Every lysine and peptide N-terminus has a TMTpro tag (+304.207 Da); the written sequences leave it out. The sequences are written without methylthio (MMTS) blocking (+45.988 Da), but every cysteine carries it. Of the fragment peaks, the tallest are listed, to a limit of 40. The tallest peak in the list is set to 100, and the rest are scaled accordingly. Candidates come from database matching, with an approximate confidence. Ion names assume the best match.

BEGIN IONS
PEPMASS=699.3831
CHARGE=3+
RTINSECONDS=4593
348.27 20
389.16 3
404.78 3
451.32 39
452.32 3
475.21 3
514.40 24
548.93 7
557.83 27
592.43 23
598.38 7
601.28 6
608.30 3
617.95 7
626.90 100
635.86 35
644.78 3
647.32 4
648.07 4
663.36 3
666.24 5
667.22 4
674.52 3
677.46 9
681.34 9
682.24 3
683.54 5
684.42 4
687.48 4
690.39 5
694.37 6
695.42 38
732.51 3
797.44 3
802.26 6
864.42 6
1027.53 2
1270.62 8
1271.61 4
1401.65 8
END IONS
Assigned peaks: 451.32: y1 +K, 598.38: y2 +F, 695.42: y3 +P, 348.27: y3^2, 404.78: y4^2 +L, 864.42: b5, 1027.53: b6 +Y, 514.40: b6^2, 557.83: b7^2 +S, 644.78: b9^2 +SS, 1401.65: b10 +L, 677.46: y3-H2O, 548.93: b7-H2O^2, 592.43: b8-H2O^2, 1270.62: b9-H2O, 635.86: b9-H2O^2, 452.32: y1 M+1
Candidate peptides:
- SNINMYSSSLPFK	firm
Molecular formula: C82[13C]14H152N18[15N]4O27S
Calculated mass: 2095.1269 Da
Matched intensity: 57%
Bonds covered: 7 of 12
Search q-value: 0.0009
Taxon: Homo sapiens
Precursor neutral mass: 2095.127 Da

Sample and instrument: In terms of species, the sample is from Homo sapiens. Sample details: strain: neuroblastoma cell line expressing inducible ALK-BirA*; material: cells; extract: streptavidin pull-down of biotinylated proteins. The sample was digested using trypsin. Which instrument and fragmentation? Orbitrap Fusion Lumos and CID. Expect fragment mass errors of up to 0.5 m/z.